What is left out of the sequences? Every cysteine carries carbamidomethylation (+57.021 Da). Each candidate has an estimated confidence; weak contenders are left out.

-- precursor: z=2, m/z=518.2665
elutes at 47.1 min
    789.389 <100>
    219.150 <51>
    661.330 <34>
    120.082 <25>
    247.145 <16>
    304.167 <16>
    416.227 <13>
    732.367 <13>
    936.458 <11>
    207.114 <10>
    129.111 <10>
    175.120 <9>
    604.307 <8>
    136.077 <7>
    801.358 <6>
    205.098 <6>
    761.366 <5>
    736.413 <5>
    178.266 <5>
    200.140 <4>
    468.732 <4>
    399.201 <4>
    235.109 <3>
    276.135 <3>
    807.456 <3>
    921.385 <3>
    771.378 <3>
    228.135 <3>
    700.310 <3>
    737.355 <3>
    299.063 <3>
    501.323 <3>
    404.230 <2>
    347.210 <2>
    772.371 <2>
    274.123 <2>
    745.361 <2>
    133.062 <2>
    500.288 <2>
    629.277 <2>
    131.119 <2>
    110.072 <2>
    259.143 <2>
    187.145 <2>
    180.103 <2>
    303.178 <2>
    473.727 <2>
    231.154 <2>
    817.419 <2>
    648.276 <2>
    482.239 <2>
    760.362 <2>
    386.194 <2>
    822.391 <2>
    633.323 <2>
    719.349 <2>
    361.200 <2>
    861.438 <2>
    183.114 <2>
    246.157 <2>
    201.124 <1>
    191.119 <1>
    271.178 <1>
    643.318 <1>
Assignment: VFGAGSTPGSR, almost certain
Modified residues: none
Intensity explained: 71%
Protein match: Probable aminomethyltransferase protein (RHE_PE00406, Q2K145)
Protein's organism: Rhizobium etli
Peak labels: 120.082 immonium F, 175.120 y1, 205.098 int(FG), 219.150 a2, 247.145 b2, 259.143 y5²⁺, 276.135 int(FGA), 304.167 b3, 386.194 y9-H2O²⁺, 399.201 y4-NH3, 416.227 y4, 468.732 y10²⁺, 604.307 y6, 643.318 y7-H2O, 661.330 y7, 732.367 y8, 771.378 y9-H2O, 789.389 y9, 936.458 y10

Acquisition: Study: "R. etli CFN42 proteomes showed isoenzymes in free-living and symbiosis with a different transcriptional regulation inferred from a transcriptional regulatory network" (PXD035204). The analysed material came from Rhizobium etli CFN 42. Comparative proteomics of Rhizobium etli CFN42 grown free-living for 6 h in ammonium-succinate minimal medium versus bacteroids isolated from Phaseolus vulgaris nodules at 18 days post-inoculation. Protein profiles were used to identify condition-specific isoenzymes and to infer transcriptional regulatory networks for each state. The sample: strain: CFN42; material: bacteroids from root nodules; setting: symbiosis with Phaseolus vulgaris; time: 18 days post-inoculation. Digestion protease: trypsin. Spectra from LTQ, fragmentation method HCD.